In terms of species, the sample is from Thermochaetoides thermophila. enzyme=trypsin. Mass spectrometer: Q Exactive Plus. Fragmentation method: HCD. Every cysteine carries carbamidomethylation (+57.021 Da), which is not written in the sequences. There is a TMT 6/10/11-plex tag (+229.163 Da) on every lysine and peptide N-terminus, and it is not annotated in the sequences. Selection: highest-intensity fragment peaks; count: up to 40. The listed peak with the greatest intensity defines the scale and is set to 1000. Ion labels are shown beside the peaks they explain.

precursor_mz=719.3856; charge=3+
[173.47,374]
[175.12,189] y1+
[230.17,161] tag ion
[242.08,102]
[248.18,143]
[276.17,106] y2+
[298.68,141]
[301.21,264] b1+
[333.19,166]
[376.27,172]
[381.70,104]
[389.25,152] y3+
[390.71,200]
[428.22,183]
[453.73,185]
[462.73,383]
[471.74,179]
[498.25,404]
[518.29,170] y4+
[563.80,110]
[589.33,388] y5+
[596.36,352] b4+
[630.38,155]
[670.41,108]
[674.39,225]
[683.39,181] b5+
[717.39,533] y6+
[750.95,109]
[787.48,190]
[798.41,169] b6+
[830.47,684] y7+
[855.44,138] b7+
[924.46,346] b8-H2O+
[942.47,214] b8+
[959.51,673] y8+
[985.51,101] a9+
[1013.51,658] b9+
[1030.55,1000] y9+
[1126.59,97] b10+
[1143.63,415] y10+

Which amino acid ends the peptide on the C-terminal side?
Arginine (R).

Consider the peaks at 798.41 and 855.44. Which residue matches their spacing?
The peaks are 57.03 apart, matching glycine (G) with residue mass 57.02.

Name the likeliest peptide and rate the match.
APPTSDGSALAELQAELTR [99%]

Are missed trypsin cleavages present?
No.

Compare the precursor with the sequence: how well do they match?
The expected m/z is 719.3847, making the error +1.2 ppm.

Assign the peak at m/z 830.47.
m/z 830.47 is y7+: the last 7 residues (LQAELTR), charge 1+.

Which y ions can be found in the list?
y1, y2, y3, y4, y5, y6, y7, y8, y9 and y10.